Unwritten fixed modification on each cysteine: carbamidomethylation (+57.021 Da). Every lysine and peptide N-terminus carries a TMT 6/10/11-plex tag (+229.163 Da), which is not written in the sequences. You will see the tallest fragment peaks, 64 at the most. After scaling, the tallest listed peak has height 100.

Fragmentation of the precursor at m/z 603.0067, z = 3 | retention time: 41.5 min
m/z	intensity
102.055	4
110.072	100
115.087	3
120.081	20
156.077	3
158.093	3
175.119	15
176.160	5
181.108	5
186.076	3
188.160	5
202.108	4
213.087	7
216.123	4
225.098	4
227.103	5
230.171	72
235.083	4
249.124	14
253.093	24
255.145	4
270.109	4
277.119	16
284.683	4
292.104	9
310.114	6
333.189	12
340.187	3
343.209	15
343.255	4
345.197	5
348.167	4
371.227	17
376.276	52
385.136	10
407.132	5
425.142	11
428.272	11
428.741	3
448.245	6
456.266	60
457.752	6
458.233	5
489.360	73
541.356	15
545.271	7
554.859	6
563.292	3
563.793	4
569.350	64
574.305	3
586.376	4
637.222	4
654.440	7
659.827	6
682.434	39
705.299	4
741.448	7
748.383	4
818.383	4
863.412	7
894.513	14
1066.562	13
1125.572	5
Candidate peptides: {"PEILPDGDHDLK": "near certain"}
Mods: only the fixed ones; Molecular formula: C75[13C]8H133N17[15N]2O25; Backbone bonds with an ion: 8 of 11; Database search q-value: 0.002; Cleavage: one end was not made by the enzyme
Annotated peaks: 376.276 -> y_1, 489.360 -> y_2, 741.448 -> y_4, 371.227 -> y_4(2+), 428.741 -> y_5(2+), 1125.572 -> y_8, 563.292 -> y_8(2+), 456.266 -> b_2, 569.350 -> b_3, 682.434 -> b_4, 894.513 -> b_6, 1066.562 -> b_8, 659.827 -> b_10(2+), 586.376 -> y_3-H2O, 448.245 -> y_6-H2O(2+), 428.272 -> a_2, 541.356 -> a_3, 654.440 -> a_4, 213.087 -> internal PD, 225.098 -> internal DH-CO, 253.093 -> internal DH, 270.109 -> internal PDG, 310.114 -> internal GDH, 385.136 -> internal PDGD, 425.142 -> internal DGDH, 637.222 -> internal PDGDHD, 102.055 -> immonium E, 110.072 -> immonium H, 230.171 -> intact tag, 563.793 -> y_8(2+) M+1

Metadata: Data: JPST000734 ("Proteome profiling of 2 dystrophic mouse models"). Sample: Mus musculus. Sample conditions: strain: C57BL/6 background; material: tibialis anterior muscle; health: mixed: healthy and Duchenne muscular dystrophy models; multiplexed genotypes: wild type, mdx, mdx52 (3 mice each); fraction: IEF fraction 28. Enzyme used for proteolysis: trypsin. The spectra come from Q Exactive, and fragmentation was by HCD.